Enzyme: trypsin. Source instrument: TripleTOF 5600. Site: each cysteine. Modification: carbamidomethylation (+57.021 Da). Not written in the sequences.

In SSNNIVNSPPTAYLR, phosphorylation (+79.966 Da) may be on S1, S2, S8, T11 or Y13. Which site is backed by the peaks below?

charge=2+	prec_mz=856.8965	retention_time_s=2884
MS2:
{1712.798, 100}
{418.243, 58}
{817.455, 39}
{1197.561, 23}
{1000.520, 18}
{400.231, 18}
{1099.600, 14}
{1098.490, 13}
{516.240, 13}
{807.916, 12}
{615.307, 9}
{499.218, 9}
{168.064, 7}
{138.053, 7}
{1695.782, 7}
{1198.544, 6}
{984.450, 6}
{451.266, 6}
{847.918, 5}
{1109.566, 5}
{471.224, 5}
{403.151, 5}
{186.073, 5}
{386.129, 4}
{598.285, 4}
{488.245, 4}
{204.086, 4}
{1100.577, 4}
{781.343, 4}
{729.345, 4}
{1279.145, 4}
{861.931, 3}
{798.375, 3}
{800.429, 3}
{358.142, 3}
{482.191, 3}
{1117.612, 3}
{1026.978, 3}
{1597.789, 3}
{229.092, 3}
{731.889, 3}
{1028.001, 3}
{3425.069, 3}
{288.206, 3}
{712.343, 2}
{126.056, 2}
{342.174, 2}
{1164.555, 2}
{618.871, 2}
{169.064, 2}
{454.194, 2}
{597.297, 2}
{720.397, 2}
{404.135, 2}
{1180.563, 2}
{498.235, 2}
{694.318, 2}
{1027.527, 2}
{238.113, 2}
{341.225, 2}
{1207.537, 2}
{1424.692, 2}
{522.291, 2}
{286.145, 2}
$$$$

The location is S8: SSNNIVNS[Phospho]PPTAYLR. On the basis of y6 at 720.397 and y7 at 817.455, the site that fits is S8, not T11. Take y3 at 451.266, y6 at 720.397 and y7 at 817.455: this evidence fits S8 and not Y13. With the modification on S8 there is a fit to b5 at 516.240, y9 at 1098.490 and y10 at 1197.561; with it on S2 there is not.

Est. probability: 90%
Peak assignments: 1712.798 is prec, 817.455 is y7, 1197.561 is y10, 1000.520 is y9-H3PO4, 400.231 is y7-H2O²⁺, 1099.600 is y10-H3PO4, 1098.490 is y9, 516.240 is b5, 807.916 is prec-H3PO4²⁺, 615.307 is b6, 499.218 is b5-NH3, 984.450 is y8, 451.266 is y3, 403.151 is b4, 386.129 is b4-NH3, 598.285 is b6-NH3, 488.245 is a5, 729.345 is b7, 798.375 is b8-H3PO4, 800.429 is y7-NH3, 229.092 is NN internal, 288.206 is y2, 342.174 is NNI internal, 1164.555 is b12-H3PO4, 597.297 is b6-H2O, 720.397 is y6, 498.235 is b5-H2O, 1424.692 is y12